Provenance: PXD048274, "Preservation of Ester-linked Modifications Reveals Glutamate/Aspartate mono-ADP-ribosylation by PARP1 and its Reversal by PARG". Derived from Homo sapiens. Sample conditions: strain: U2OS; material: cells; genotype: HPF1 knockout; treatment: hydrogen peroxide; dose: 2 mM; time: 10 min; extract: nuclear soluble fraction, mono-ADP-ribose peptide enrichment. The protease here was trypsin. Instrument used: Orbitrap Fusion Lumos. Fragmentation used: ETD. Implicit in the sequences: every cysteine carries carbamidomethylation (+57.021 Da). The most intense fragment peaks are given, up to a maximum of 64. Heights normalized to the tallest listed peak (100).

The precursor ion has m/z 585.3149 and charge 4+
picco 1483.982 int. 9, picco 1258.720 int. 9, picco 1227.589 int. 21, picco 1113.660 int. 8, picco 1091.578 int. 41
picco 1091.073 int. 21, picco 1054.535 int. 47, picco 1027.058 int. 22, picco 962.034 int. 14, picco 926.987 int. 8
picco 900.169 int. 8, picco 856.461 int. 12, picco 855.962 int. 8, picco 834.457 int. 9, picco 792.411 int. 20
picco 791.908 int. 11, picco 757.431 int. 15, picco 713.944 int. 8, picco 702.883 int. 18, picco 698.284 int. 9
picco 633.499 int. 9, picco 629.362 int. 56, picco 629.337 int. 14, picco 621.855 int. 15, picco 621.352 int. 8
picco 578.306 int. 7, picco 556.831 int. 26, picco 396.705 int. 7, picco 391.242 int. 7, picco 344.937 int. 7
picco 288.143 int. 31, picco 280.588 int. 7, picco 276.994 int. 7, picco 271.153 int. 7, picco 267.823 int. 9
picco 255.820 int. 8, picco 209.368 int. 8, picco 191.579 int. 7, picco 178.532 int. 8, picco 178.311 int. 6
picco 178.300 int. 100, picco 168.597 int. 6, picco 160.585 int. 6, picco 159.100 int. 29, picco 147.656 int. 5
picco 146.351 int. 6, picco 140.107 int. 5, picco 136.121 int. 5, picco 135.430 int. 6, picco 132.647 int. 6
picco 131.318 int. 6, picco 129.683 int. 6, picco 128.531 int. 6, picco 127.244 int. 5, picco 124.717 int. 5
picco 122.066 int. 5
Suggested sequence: ELEVM[Oxidation]TAKYEGAKVKVLEER (fairly high)
Modifications: oxidation on M5
Mass error: +2.3 ppm
Bonds covered: 8 of 19
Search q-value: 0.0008
Protein match: Nuclear mitotic apparatus protein 1 (NUMA1, Q14980)
Neutral mass: 2337.230 Da
Ions assigned: {"z1": 159.10, "z2": 288.14, "z10++": 556.83, "z11++": 621.35, "z5": 629.34, "z12++": 702.88, "z6": 757.43, "c14++": 791.91, "c14++ isotope": 792.41, "c15++": 855.96, "c15++ isotope": 856.46, "c17++": 962.03, "c19++": 1091.07, "c19++ isotope": 1091.58, "z10+H": 1113.66, "c10": 1227.59}